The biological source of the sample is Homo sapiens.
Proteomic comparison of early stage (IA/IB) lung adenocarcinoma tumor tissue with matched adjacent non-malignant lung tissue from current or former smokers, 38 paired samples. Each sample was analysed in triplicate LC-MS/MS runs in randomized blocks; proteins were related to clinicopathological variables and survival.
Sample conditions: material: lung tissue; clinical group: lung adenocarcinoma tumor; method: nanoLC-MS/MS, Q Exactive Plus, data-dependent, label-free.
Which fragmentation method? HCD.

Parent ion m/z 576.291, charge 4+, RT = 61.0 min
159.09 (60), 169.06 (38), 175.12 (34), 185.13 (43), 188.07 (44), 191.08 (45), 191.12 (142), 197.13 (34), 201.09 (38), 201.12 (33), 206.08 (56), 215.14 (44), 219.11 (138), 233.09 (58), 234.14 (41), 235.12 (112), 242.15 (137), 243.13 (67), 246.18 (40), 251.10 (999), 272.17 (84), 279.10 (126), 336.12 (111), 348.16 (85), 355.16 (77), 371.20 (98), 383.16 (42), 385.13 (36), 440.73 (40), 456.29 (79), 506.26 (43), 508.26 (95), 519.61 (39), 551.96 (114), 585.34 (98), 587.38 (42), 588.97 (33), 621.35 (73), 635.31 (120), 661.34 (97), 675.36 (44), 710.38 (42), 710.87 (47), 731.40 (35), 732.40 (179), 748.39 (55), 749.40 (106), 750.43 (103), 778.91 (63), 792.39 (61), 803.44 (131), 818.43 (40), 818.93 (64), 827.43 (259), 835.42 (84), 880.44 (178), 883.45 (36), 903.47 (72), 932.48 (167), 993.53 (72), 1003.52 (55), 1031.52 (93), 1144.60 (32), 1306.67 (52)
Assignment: DYGALEPHINAQIMQLHHSK
ID confidence: 0.99
Formula: C101H156N30O30S | Monoisotopic mass: 2301.1324 Da | Intensity explained: 57% | From protein: Superoxide dismutase [Mn], mitochondrial (SOD2, P04179) | Protein positions: 34-53 | Stretches of unproven order: D1-Y2, A4-E6, N10-Q12, S19-K20
Marked peaks: 185.13 = internal AL; 215.14 = internal LE-CO; 234.14 = y2; 235.12 = internal PH; 242.15 = internal QI; 243.13 = internal LE; 251.10 = a2; 279.10 = b2; 336.12 = b3; 371.20 = y3; 440.73 = y7++; 508.26 = y4; 519.61 = y13+++; 551.96 = y14+++; 621.35 = y5; 661.34 = internal PHINAQ; 675.36 = y18+++; 710.38 = y12++; 731.40 = y6-H2O; 749.40 = y6; 778.91 = y13++; 818.43 = y14-H2O++; 818.93 = y14-NH3++; 827.43 = y14++; 880.44 = y7; 883.45 = y15-NH3++; 993.53 = y8; 1003.52 = y18-H2O++; 1306.67 = y11